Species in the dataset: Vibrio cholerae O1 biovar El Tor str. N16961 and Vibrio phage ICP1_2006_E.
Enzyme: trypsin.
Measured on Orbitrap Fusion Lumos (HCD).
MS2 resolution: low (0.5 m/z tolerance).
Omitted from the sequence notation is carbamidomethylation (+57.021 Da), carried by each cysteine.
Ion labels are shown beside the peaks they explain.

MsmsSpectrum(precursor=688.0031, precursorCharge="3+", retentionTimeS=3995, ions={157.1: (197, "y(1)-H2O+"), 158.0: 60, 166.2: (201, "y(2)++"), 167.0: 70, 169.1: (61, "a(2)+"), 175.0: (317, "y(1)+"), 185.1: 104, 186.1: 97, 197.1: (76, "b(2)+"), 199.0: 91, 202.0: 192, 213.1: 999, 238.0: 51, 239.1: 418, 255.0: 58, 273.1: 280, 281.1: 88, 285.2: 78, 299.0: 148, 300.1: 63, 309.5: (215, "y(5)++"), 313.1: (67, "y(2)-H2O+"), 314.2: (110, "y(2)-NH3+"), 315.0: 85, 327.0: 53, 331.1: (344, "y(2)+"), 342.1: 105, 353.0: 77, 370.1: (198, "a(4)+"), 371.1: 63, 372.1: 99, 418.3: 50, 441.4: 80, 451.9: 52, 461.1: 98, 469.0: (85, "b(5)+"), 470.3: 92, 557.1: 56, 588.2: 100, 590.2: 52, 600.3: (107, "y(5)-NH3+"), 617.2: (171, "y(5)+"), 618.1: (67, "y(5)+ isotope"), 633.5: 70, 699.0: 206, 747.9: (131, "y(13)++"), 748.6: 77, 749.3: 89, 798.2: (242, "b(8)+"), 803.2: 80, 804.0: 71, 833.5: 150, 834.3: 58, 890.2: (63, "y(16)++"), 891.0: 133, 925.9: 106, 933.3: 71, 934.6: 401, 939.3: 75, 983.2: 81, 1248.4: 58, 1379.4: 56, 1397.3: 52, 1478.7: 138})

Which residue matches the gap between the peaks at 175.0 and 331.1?
Taking the difference yields 156.1, in agreement with arginine (R), residue mass 156.1.

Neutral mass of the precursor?
The expression (m/z − 1.00728) × 3 evaluates to 2060.987 Da.

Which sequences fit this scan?
VPSNAVVMSNLMSDGNDRR, confident, 99%